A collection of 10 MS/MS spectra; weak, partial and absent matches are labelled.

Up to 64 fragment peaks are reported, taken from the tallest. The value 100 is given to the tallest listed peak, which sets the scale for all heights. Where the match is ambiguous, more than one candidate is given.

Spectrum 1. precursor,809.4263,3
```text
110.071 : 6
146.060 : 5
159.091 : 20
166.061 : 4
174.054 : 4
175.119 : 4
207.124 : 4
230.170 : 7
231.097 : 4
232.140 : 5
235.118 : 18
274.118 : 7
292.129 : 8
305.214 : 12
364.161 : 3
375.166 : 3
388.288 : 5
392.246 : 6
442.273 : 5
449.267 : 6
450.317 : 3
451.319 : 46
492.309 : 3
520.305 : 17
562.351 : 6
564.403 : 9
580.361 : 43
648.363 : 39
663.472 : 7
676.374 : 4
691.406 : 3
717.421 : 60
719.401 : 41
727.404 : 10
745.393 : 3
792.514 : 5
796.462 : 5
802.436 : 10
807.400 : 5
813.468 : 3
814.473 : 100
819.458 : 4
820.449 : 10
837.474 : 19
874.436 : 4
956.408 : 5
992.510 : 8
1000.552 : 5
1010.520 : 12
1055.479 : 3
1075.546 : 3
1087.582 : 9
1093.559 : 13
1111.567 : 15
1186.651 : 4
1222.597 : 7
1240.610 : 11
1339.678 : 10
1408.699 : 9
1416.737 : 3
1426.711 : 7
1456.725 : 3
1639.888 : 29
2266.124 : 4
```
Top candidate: [TMTpro]-SGAQATW[Trp->Kynurenin]TEVSWPHEK[TMTpro] 90%
Modifications: a TMTpro tag on the N-terminus, oxidation to kynurenine on W7 and a TMTpro tag on K16
Chemical formula: C96[13C]14H166N24[15N]4O33
Theoretical neutral mass: 2425.2523 Da
Source protein: Hemopexin (Hpx, Q91X72)
Protein's organism: Mus musculus
Stretches of unproven order: none
Explained peaks: 451.319 (y1 +K[TMTpro]), 580.361 (y2 +E), 717.421 (y3 +H), 814.473 (y4 +P), 1000.552 (y5 +W), 1087.582 (y6 +S), 1186.651 (y7 +V), 1416.737 (y9 +TE), 392.246 (b1 +[TMTpro]-S), 449.267 (b2 +G), 520.305 (b3 +A), 648.363 (b4 +Q), 719.401 (b5 +A), 820.449 (b6 +T), 1010.520 (b7 +W[Trp->Kynurenin]), 1111.567 (b8 +T), 1240.610 (b9 +E), 1339.678 (b10 +V), 1426.711 (b11 +S), 562.351 (y2-18), 796.462 (y4-18), 802.436 (b6-18), 992.510 (b7-18), 1093.559 (b8-18), 1222.597 (b9-18), 1408.699 (b11-18), 492.309 (a3), 691.406 (a5), 207.124 (int. PH-28), 231.097 (int. TE), 235.118 (int. PH), 274.118 (int. SW), 292.129 (int. TW[Trp->Kynurenin]), 364.161 (int. PHE), 110.071 (imm(H)), 159.091 (imm(W)), 305.214 (intact tag)

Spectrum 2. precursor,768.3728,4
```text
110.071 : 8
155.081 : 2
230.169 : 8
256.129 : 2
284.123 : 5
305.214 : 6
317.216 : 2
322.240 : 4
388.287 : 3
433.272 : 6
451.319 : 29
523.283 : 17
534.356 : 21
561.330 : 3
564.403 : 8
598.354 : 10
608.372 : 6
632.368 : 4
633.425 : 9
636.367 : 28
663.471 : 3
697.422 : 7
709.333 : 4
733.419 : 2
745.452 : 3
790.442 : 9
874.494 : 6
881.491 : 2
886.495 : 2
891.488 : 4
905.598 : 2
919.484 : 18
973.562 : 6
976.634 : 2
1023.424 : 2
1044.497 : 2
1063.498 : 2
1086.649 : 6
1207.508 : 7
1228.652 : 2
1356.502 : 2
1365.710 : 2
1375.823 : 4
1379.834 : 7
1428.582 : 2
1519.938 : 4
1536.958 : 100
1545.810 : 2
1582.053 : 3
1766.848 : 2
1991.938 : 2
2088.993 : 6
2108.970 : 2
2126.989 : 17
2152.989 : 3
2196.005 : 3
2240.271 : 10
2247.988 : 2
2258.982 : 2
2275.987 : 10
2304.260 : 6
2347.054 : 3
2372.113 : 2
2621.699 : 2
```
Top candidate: [+304.2071]-W[+31.9898]LPGEPSHENNRQEDC[+45.9877]VVM[+15.9949]K[+304.2071] 40%
Explained peaks: 451.319 (y1 +K[+304.2071]), 598.354 (y2 +M[+15.9949]), 697.422 (y3 +V), 523.283 (b1 +[+304.2071]-W[+31.9898]), 636.367 (b2 +L), 733.419 (b3 +P), 790.442 (b4 +G), 919.484 (b5 +E), 1063.498 (b15(2+)), 709.333 (b15(3+)), 534.356 (y2-64), 633.425 (y3-64), 881.491 (y5-64), 1766.848 (y12-64), 2108.970 (b15-17), 608.372 (a2), 891.488 (a5), 284.123 (int. PGE), 110.071 (imm(H)), 305.214 (intact tag)

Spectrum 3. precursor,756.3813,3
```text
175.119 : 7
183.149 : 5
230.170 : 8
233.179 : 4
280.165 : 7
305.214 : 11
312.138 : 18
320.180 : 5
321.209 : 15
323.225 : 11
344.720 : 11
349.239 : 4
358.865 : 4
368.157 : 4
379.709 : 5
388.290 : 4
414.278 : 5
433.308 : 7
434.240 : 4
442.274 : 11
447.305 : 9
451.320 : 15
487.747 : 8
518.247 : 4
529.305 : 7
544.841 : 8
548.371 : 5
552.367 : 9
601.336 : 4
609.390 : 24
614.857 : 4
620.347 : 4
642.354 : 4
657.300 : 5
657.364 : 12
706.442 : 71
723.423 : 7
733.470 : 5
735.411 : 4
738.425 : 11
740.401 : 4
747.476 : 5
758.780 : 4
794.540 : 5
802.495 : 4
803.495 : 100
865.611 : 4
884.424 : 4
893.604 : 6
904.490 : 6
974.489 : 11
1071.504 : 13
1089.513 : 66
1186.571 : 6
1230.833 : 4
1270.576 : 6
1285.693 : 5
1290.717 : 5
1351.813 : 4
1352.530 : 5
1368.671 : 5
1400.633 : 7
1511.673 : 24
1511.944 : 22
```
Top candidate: [+304.2071]-HSQTTDDP[+15.9949]LC[+45.9877]PPGTK[+304.2071] 35%
Explained peaks: 451.320 (y1 +K[+304.2071]), 552.367 (y2 +T), 609.390 (y3 +G), 706.442 (y4 +P), 803.495 (y5 +P), 442.274 (b1 +[+304.2071]-H), 529.305 (b2 +S), 657.364 (b3 +Q), 379.709 (b4(2+) +T), 974.489 (b6 +TD), 487.747 (b6(2+)), 1089.513 (b7 +D), 433.308 (y1-18), 344.720 (y4-18(2+)), 320.180 (b3-18(2+)), 740.401 (b4-18), 1071.504 (b7-18), 414.278 (a1), 305.214 (intact tag)

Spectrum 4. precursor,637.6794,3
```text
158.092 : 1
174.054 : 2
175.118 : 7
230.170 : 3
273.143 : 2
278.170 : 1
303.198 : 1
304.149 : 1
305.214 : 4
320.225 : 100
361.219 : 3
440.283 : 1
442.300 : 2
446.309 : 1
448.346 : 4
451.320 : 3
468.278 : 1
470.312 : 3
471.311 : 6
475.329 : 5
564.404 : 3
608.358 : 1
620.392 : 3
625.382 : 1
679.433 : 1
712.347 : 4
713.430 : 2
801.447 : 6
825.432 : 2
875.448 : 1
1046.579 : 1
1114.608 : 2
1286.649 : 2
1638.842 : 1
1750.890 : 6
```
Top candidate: [TMTpro]-TTTW[Dioxidation]QRPTLESVR 40%
Explained peaks: 175.118 (y1 +R), 361.219 (y3 +SV), 801.447 (y7), 608.358 (b3 +[TMTpro]-TTT), 158.092 (y1-17), 1286.649 (y10-17), 305.214 (intact tag)

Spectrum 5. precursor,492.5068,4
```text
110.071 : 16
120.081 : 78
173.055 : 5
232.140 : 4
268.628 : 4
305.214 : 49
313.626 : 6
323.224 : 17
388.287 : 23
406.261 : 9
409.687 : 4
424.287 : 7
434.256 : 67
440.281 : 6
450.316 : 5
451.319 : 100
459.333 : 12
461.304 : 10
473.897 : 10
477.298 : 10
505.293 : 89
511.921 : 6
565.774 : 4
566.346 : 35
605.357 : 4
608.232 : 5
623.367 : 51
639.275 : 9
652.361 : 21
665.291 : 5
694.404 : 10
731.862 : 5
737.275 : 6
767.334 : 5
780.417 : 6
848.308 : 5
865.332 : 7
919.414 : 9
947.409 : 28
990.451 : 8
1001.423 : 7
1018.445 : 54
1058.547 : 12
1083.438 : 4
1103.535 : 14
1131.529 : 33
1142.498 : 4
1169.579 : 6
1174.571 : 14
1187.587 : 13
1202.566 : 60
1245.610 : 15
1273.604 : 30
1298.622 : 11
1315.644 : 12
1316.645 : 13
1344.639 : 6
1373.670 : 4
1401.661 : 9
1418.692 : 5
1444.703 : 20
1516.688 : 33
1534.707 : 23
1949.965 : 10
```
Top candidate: [TMTpro]-EAFQEALAAAGDK[TMTpro] plus a calcium ion in place of two protons (+37.947 Da), site not determined 90%
Source protein: Thioredoxin (Txn, P10639)
Protein's organism: Mus musculus
Explained peaks: 451.319 (y1 +K[TMTpro]), 566.346 (y2 +D), 623.367 (y3 +G), 694.404 (y4 +A), 1187.587 (y9), 1315.644 (y10 +Q), 731.862 (y11(2+) +F), 434.256 (b1 +[TMTpro]-E), 505.293 (b2 +A), 652.361 (b3 +F), 780.417 (b4 +Q), 947.409 (b5 +E[Cation:Ca]), 1018.445 (b6 +A), 1131.529 (b7 +L), 1202.566 (b8 +A), 1273.604 (b9 +A), 1344.639 (b10 +A), 1401.661 (b11 +G), 1516.688 (b12 +D), 605.357 (y3-18), 1169.579 (y9-18), 1298.622 (y10-17), 1444.703 (y11-18), 1001.423 (b6-17), 406.261 (a1), 477.298 (a2), 919.414 (a5), 990.451 (a6), 1103.535 (a7), 1174.571 (a8), 1245.610 (a9), 1316.645 (a10), 1373.670 (a11), 173.055 (int. GD), 120.081 (imm(F)), 305.214 (intact tag)

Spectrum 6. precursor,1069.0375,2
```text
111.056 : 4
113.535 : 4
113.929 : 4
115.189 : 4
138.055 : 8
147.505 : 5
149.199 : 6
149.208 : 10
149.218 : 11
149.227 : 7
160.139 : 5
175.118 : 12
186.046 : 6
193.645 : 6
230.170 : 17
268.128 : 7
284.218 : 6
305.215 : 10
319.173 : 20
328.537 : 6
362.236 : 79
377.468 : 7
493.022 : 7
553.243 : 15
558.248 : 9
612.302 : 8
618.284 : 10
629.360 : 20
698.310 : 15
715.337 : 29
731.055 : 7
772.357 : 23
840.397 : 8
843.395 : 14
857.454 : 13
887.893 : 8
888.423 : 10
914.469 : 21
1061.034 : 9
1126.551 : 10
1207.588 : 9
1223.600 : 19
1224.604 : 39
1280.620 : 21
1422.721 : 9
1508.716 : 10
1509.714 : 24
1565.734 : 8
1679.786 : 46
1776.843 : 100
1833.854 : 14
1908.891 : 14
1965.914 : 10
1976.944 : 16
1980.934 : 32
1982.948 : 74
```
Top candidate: [TMTpro]-GPP[Oxidation]GPMGPP[Oxidation]GLAGPP[Oxidation]GESGR 70%
Explained peaks: 175.118 (y1 +R), 319.173 (y3 +SG), 618.284 (y6 +P[Oxidation]GE), 715.337 (y7 +P), 772.357 (y8 +G), 843.395 (y9 +A), 1126.551 (y12 +P[Oxidation]GL), 1223.600 (y13 +P), 612.302 (y13(2+)), 1280.620 (y14 +G), 1508.716 (y16 +PM), 1565.734 (y17 +G), 888.423 (y19(2+) +PP[Oxidation]), 362.236 (b1 +[TMTpro]-G), 629.360 (b4 +PP[Oxidation]G), 857.454 (b6 +PM), 914.469 (b7 +G), 1422.721 (b13), 698.310 (y7-17), 268.128 (int. PP[Oxidation]G), 553.243 (int. PP[Oxidation]GPMG), 305.215 (intact tag)

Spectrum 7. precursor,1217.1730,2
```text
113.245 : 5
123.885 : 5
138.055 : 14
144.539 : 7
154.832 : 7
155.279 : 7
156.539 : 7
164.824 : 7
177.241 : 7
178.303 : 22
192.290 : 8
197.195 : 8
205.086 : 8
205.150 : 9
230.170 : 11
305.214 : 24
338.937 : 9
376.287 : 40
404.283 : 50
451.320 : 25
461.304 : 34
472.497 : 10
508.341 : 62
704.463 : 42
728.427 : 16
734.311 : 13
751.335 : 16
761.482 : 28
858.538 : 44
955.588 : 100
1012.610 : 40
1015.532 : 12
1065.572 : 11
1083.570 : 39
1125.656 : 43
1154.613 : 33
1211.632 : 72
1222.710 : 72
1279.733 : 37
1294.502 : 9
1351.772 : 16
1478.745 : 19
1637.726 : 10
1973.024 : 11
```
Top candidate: [TMTpro]-VGPP[Oxidation]GPSGNAGPP[Oxidation]GPPGPVGK[TMTpro] 70%
Explained peaks: 451.320 (y1 +K[TMTpro]), 508.341 (y2 +G), 704.463 (y4 +PV), 761.482 (y5 +G), 858.538 (y6 +P), 955.588 (y7 +P), 1012.610 (y8 +G), 1125.656 (y9 +P[Oxidation]), 1222.710 (y10 +P), 1279.733 (y11 +G), 1973.024 (y19), 1015.532 (y20(2+) +G), 404.283 (b1 +[TMTpro]-V), 461.304 (b2 +G), 728.427 (b5 +PP[Oxidation]G), 1083.570 (b9), 1154.613 (b10 +A), 1211.632 (b11 +G), 1478.745 (b14 +PP[Oxidation]G), 1065.572 (b9-18), 376.287 (a1), 305.214 (intact tag)

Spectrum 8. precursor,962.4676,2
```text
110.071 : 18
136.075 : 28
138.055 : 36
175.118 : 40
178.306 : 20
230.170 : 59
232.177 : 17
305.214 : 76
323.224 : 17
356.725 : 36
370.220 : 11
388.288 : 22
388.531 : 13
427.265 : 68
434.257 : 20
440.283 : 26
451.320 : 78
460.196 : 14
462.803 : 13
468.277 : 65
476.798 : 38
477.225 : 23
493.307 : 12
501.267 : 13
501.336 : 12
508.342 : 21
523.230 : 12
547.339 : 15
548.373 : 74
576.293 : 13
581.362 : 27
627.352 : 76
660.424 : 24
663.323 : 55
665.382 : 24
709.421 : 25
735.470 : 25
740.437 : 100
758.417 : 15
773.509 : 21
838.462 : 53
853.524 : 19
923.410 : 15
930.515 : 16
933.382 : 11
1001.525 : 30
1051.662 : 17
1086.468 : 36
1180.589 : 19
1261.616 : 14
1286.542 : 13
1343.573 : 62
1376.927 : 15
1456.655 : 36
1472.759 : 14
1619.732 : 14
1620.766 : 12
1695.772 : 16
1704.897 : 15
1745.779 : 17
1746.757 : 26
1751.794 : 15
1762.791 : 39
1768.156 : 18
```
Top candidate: [TMTpro]-YLGAEYMQ[Deamidated]SVGNMR 99%
Modifications: a TMTpro tag on the N-terminus and deamidation on Q8
Chemical formula: C77[13C]7H131N19[15N]2O26S2
Theoretical neutral mass: 1922.9191 Da
Source protein: Serotransferrin (Tf, Q921I1)
Protein's organism: Mus musculus
Stretches of unproven order: M7-Q8, G11-M13
Explained peaks: 175.118 (y1 +R), 477.225 (y4 +GNM), 576.293 (y5 +V), 663.323 (y6 +S), 923.410 (y8 +MQ[Deamidated]), 1086.468 (y9 +Y), 1286.542 (y11 +AE), 1343.573 (y12 +G), 1456.655 (y13 +L), 468.277 (b1 +[TMTpro]-Y), 581.362 (b2 +L), 709.421 (b4 +GA), 838.462 (b5 +E), 1001.525 (b6 +Y), 1261.616 (b8 +MQ[Deamidated]), 460.196 (y4-17), 440.283 (a1), 136.075 (imm(Y)), 305.214 (intact tag)

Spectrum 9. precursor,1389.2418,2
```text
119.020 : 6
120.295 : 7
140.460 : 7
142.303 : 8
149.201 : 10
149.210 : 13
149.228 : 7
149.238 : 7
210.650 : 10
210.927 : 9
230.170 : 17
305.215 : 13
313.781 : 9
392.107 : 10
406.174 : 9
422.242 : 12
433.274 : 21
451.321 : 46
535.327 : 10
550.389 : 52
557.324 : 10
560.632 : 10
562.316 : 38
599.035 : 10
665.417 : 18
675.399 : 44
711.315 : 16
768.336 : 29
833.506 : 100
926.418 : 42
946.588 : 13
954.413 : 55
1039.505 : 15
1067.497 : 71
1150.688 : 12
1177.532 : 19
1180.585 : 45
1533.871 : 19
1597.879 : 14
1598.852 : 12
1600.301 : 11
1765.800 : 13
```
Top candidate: [+304.2071]-QEC[+45.9877]GWLLPTM[+15.9949]TGFLPADVK[+304.2071] selected as M+1 70% or [+304.2071]-QEC[+45.9877]GWLLP[+15.9949]TMTGFLPADVK[+304.2071] selected as M+1 20%
Source protein: Carboxylesterase 1F (Ces1f, Q91WU0)
Protein's organism: Mus musculus
Explained peaks for the first candidate: 451.321 (y1 +K[+304.2071]), 550.389 (y2 +V), 665.417 (y3 +D), 833.506 (y5 +PA), 946.588 (y6 +L), 1150.688 (y8 +GF), 433.274 (b1 +[+304.2071]-Q), 562.316 (b2 +E), 711.315 (b3 +C[+45.9877]), 768.336 (b4 +G), 954.413 (b5 +W), 1067.497 (b6 +L), 1180.585 (b7 +L), 926.418 (a5), 1039.505 (a6), 305.215 (intact tag)

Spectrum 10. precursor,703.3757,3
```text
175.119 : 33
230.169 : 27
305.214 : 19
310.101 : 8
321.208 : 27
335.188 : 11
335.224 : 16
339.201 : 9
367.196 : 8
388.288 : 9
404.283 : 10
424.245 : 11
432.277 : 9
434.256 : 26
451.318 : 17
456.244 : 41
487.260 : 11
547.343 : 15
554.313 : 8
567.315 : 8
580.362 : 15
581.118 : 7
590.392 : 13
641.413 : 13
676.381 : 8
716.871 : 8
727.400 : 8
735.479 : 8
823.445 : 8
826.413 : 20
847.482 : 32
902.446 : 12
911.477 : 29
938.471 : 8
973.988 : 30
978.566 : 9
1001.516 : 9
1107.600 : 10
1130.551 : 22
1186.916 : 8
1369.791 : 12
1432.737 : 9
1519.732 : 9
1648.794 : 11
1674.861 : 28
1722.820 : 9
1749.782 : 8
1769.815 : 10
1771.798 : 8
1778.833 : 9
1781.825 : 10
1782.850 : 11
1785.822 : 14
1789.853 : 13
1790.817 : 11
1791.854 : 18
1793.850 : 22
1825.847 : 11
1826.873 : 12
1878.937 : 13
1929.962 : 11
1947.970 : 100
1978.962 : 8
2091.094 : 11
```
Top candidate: [TMTpro]-ELEN[Ammonia-loss]EVENEQK[TMTpro]R 75%
Explained peaks: 175.119 (y1 +R), 735.479 (y3 +QK[TMTpro]), 978.566 (y5 +NE), 1107.600 (y6 +E), 554.313 (y6(2+)), 1432.737 (y9 +N[Ammonia-loss]EV), 716.871 (y9(2+)), 1674.861 (y11 +LE), 434.256 (b1 +[TMTpro]-E), 547.343 (b2 +L), 676.381 (b3 +E), 902.446 (b5 +N[Ammonia-loss]E), 1001.516 (b6 +V), 1130.551 (b7 +E), 590.392 (y2-17), 424.245 (y4-17(2+)), 305.214 (intact tag)

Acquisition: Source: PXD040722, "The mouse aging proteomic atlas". The origin of the sample is Mus musculus. Enzymatic digestion was performed using trypsin. The measurements were made on Orbitrap Fusion Lumos.